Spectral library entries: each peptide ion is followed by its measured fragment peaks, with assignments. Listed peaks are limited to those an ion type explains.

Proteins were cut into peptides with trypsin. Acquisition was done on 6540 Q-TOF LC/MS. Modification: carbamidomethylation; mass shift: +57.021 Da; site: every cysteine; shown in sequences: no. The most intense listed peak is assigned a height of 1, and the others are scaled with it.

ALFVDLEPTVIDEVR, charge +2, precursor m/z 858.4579
928.502 [1.000] <y8>
120.078 [0.587] <immonium F>
157.132 [0.416] <a2>
1057.540 [0.402] <y9>
1170.633 [0.392] <y10>
362.170 [0.385] <int FVD>
86.096 [0.327] <immonium L/I>
185.127 [0.295] <b2>
332.194 [0.277] <b3>
1039.521 [0.242] <y9-H2O>
730.400 [0.234] <y6>
1285.659 [0.225] <y11>
Probability correct: 99%